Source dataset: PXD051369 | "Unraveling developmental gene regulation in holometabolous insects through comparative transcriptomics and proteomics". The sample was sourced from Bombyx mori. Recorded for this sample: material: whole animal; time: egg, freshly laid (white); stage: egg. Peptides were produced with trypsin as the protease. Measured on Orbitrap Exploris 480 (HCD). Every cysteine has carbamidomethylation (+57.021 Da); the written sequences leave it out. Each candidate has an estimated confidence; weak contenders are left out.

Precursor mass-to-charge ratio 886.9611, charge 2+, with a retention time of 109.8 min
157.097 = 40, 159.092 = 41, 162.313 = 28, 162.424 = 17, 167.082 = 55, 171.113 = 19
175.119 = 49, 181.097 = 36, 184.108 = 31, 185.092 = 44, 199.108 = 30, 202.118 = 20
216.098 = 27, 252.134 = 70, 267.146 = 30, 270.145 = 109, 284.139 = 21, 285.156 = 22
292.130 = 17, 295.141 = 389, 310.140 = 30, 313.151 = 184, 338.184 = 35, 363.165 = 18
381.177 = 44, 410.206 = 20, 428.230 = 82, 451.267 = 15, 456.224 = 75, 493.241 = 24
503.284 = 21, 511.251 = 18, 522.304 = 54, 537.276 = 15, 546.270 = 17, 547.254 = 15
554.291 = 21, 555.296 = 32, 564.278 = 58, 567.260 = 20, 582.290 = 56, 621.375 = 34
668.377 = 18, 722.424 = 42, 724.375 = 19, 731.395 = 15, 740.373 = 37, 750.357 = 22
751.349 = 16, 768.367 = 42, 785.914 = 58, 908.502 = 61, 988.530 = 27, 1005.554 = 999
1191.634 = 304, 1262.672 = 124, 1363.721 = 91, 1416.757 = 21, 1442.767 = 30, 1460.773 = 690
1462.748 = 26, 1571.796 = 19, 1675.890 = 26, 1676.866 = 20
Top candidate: PSQPTAWPWTVAIYR [firm, 99%]
Modified residues: none
Matched intensity: 89%
Cleavages seen: 13 of 14
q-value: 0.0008
Species: Bombyx mori
Observed mass: 1771.908 Da
Marked peaks:
175.119 → y1
338.184 → y2
451.267 → y3
522.304 → y4
621.375 → y5
722.424 → y6
908.502 → y7
1005.554 → y8
503.284 → y8²⁺
1191.634 → y9
1262.672 → y10
1363.721 → y11
1460.773 → y12
185.092 → b2
313.151 → b3
410.206 → b4
511.251 → b5
582.290 → b6
768.367 → b7
988.530 → y8-NH3
1442.767 → y12-H2O
1571.796 → y13-NH3
785.914 → y13-H2O²⁺
167.082 → b2-H2O
295.141 → b3-H2O
493.241 → b5-H2O
564.278 → b6-H2O
750.357 → b7-H2O
751.349 → b7-NH3
157.097 → a2
285.156 → a3
554.291 → a6
740.373 → a7
171.113 → int(VA)
181.097 → int(PT-H2O)
199.108 → int(PT)
216.098 → int(SQ)
252.134 → int(PTA-H2O)
270.145 → int(PTA)
284.139 → int(WP)
456.224 → int(PTAW)
555.296 → int(PWTVA)
668.377 → int(PWTVAI)
159.092 → W immonium